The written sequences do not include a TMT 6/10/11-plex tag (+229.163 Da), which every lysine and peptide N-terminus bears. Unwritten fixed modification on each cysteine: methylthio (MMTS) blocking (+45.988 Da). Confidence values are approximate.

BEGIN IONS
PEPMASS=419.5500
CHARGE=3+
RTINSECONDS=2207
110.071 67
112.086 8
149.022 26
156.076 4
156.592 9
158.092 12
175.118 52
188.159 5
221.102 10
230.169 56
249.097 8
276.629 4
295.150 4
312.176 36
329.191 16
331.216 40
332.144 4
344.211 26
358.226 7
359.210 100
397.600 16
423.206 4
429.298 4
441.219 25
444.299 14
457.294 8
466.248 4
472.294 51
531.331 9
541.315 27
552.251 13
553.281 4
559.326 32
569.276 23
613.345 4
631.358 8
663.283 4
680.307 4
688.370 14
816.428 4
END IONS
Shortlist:
  ELSEQEHR - secure, 99%
Calculated monoisotopic mass: 1255.6360 Da | Share of listed intensity explained: 80% | Species: Rattus norvegicus | Residues whose order the peaks leave open: none
Fragment matches:
175.118,y1
312.176,y2
156.592,y2(2+)
441.219,y3
569.276,y4
359.210,b1
472.294,b2
559.326,b3
688.370,b4
816.428,b5
158.092,y1-17
295.150,y2-17
423.206,y3-18
552.251,y4-17
276.629,y4-17(2+)
680.307,y5-18
541.315,b3-18
331.216,a1
444.299,a2
531.331,a3
110.071,H immonium
112.086,R-17 immonium
230.169,cleaved tag

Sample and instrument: Species in the dataset: Mus musculus and Rattus norvegicus. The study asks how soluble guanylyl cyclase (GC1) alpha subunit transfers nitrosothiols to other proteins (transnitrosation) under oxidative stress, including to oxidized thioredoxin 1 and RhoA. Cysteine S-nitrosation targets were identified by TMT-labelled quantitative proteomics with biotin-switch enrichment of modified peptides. Enzyme used for proteolysis: trypsin. Data were collected on Q Exactive HF.